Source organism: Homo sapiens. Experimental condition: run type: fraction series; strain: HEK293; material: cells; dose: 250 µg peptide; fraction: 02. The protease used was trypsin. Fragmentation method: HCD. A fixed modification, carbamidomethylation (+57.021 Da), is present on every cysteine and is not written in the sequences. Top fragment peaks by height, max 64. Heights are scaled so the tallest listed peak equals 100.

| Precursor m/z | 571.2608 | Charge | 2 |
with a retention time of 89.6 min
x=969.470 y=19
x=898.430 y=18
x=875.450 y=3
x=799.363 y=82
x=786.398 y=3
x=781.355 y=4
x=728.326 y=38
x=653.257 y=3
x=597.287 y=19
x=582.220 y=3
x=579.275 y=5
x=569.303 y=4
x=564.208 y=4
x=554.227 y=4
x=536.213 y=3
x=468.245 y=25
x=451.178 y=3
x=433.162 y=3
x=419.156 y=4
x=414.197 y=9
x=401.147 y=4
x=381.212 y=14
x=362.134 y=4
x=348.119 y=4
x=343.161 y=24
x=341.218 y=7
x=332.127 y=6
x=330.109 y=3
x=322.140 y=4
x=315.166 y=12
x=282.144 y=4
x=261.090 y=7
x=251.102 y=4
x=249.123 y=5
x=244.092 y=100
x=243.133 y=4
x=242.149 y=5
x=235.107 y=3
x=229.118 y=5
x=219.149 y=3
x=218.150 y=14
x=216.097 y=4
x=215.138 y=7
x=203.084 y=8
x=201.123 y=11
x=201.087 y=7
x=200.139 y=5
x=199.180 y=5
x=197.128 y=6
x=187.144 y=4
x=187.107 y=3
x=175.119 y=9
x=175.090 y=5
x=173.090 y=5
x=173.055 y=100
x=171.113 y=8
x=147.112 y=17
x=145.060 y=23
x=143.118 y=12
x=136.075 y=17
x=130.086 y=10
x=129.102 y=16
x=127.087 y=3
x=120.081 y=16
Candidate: [+43.0058]-EAVAMESYAK
Probability correct: 99%
Error: -4.4 ppm; Matched intensity: 83%; From protein: T-complex protein 1 subunit beta (CCT2, P78371); Taxon: Homo sapiens; Order not shown by the fragments: none
What each peak is:
x=969.470 y=19 y9
x=898.430 y=18 y8
x=875.450 y=3 ?
x=799.363 y=82 y7
x=786.398 y=3 ?
x=781.355 y=4 y7-H2O
x=728.326 y=38 y6
x=653.257 y=3 ?
x=597.287 y=19 y5
x=582.220 y=3 ?
x=579.275 y=5 y5-H2O
x=569.303 y=4 ?
x=564.208 y=4 ?
x=554.227 y=4 ?
x=536.213 y=3 ?
x=468.245 y=25 y4
x=451.178 y=3 int ESYA
x=433.162 y=3 ?
x=419.156 y=4 int AMES
x=414.197 y=9 b4
x=401.147 y=4 ?
x=381.212 y=14 y3
x=362.134 y=4 ?
x=348.119 y=4 int MES
x=343.161 y=24 b3
x=341.218 y=7 ?
x=332.127 y=6 int AME
x=330.109 y=3 int MES-H2O
x=322.140 y=4 int SYA
x=315.166 y=12 a3
x=282.144 y=4 ?
x=261.090 y=7 int ME
x=251.102 y=4 int SY
x=249.123 y=5 ?
x=244.092 y=100 b2
x=243.133 y=4 ?
x=242.149 y=5 int AVA
x=235.107 y=3 int YA
x=229.118 y=5 ?
x=219.149 y=3 ?
x=218.150 y=14 y2
x=216.097 y=4 a2
x=215.138 y=7 ?
x=203.084 y=8 int AM
x=201.123 y=11 y2-NH3
x=201.087 y=7 ?
x=200.139 y=5 y2-H2O
x=199.180 y=5 ?
x=197.128 y=6 ?
x=187.144 y=4 ?
x=187.107 y=3 ?
x=175.119 y=9 ?
x=175.090 y=5 int AM-CO
x=173.090 y=5 ?
x=173.055 y=100 b1
x=171.113 y=8 int AV
x=147.112 y=17 y1
x=145.060 y=23 a1
x=143.118 y=12 int AV-CO
x=136.075 y=17 imm Y
x=130.086 y=10 y1-NH3
x=129.102 y=16 y1-H2O
x=127.087 y=3 ?
x=120.081 y=16 ?